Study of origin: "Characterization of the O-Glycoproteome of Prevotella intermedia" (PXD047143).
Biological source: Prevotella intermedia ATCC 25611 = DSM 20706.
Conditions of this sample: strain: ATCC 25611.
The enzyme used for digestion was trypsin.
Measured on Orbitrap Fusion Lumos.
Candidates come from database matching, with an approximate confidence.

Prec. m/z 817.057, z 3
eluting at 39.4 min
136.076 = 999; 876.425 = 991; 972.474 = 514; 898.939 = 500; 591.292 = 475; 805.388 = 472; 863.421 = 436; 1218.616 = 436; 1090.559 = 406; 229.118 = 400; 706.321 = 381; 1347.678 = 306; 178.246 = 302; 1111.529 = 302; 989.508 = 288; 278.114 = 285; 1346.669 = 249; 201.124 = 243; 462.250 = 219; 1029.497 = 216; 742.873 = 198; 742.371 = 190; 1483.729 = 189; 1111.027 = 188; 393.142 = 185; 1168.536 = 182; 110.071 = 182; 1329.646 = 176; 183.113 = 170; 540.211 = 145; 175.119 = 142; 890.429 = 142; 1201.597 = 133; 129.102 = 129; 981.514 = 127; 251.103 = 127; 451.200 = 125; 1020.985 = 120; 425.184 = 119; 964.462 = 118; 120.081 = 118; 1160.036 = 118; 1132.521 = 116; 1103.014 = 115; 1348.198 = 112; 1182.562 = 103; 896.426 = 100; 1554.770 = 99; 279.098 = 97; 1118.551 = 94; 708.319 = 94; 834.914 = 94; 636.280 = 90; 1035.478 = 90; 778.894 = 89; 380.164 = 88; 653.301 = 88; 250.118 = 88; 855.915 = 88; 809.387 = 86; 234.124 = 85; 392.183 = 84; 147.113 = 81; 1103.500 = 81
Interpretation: IDYNFAGNAHQQTIAVDELC[Propionamide]R, 0.75
Observed mass: 2448.149 Da
Fragment ions: 175.119 y1 +R, 462.250 y3 +LC[Propionamide], 591.292 y4 +E, 706.321 y5 +D, 805.388 y6 +V, 876.425 y7 +A, 989.508 y8 +I, 1090.559 y9 +T, 1218.616 y10 +Q, 1346.669 y11 +Q, 1483.729 y12 +H, 742.371 y12^2, 1554.770 y13 +A, 834.914 y14^2 +N, 863.421 y15^2 +G, 898.939 y16^2 +A, 972.474 y17^2 +F, 1029.497 y18^2 +N, 1111.027 y19^2 +Y, 1168.536 y20^2 +D, 229.118 b2 +ID, 392.183 b3 +Y, 1103.500 b10, 1201.597 y10-NH3, 1329.646 y11-NH3, 890.429 y16-NH3^2, 1020.985 y18-NH3^2, 1160.036 y20-NH3^2, 201.124 a2, 250.118 internal YN-CO, 251.103 internal DY-CO, 278.114 internal YN, 279.098 internal DY, 393.142 internal DYN, 425.184 internal YNF, 540.211 internal DYNF, 110.071 imm. H, 120.081 imm. F, 136.076 imm. Y, 742.873 y12^2 M+1, 1111.529 y19^2 M+1, 1347.678 y11 M+1